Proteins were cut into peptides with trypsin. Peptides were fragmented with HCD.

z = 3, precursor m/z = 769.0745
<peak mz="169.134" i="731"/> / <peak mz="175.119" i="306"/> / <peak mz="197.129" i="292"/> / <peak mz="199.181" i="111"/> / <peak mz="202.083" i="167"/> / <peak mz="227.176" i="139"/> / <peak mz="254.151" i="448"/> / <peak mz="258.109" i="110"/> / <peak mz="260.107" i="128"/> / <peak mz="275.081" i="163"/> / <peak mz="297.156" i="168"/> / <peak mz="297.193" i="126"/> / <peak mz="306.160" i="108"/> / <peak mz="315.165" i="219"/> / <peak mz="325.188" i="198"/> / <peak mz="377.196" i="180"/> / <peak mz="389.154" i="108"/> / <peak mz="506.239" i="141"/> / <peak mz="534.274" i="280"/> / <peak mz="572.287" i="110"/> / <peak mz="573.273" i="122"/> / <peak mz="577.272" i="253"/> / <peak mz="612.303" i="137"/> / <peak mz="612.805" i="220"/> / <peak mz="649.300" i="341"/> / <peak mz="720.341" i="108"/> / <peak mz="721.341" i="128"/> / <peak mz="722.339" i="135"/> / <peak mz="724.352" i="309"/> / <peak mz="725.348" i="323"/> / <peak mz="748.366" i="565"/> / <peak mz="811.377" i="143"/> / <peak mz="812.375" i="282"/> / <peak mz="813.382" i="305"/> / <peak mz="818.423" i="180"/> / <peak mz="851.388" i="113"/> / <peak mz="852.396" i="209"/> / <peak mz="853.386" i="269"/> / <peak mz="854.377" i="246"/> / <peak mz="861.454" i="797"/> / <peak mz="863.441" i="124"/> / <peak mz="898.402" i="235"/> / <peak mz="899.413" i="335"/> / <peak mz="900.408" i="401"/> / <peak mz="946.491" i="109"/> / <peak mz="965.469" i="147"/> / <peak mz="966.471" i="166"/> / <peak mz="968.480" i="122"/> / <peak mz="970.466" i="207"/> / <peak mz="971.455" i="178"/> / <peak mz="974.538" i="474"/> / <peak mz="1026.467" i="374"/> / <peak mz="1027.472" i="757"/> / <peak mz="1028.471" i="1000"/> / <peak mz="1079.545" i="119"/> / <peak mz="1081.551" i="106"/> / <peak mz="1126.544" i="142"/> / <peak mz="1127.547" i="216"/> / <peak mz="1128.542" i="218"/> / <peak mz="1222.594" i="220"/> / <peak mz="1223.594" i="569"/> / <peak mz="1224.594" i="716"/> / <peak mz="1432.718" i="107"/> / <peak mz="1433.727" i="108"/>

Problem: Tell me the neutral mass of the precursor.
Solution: 2304.202 Da = 3 × (m/z − 1.00728).

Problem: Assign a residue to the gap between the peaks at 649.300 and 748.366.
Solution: For a gap of 99.066, the match is valine (V), with residue mass 99.068.

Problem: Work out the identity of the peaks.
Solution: y1 175.119, y2 306.160, y4 534.274, y5 649.300, y6 748.366, y7 861.454, y8 974.538, y12 1432.718, b2 202.083, b3 315.165, b3-H2O 297.156, y12 M+1 1433.727

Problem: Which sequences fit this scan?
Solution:
1) NSISSATVLAC[+57.0215]NLLLVDEVMR (0.90)

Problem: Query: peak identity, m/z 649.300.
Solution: The ion at m/z 649.300 is y5, corresponding to the last 5 residues (DEVMR), charge 1+.

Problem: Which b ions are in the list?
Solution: b2 and b3.

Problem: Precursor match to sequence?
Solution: Error in ppm: +8.6 (calculated m/z 769.0679).

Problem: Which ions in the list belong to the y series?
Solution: y1, y2, y4, y5, y6, y7, y8 and y12.